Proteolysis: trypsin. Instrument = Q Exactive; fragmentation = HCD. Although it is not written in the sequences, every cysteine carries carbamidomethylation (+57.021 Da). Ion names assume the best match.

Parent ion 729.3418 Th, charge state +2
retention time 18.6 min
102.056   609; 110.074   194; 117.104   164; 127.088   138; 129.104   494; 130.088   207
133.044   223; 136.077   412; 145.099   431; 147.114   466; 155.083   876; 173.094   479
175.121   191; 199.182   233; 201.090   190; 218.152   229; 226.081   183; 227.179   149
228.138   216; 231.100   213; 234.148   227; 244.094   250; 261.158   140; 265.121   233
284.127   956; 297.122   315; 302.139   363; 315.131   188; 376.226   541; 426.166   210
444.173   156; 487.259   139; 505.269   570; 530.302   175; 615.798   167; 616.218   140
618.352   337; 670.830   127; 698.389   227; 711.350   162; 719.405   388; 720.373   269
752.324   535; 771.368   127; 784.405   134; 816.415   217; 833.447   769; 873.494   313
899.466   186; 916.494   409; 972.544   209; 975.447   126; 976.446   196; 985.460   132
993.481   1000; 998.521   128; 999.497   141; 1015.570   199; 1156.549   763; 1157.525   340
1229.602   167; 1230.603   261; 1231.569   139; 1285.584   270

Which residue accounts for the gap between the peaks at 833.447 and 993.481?
The separation is 160.034, consistent with cysteine (C) with carbamidomethylation at residue mass 160.031.

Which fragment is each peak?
{"immonium E": 102.056, "y1-H2O": 129.104, "y1-NH3": 130.088, "immonium C(cam)": 133.044, "immonium Y": 136.077, "a2": 145.099, "y1": 147.114, "b2-H2O": 155.083, "b2": 173.094, "y2": 218.152, "int TE": 231.100, "b3-H2O": 284.127, "b3": 302.139, "y4": 376.226, "y5-H2O": 487.259, "y5": 505.269, "y6": 618.352, "y7": 719.405, "y8-NH3": 816.415, "y8": 833.447, "y9-NH3": 976.446, "y9": 993.481, "y10": 1156.549, "y11": 1285.584}

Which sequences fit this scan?
ATEYCNTIEGTAK
Confidence: 99%

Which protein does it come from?
Dynamin-1-like protein (DNM1L, O00429), residues 341 to 353.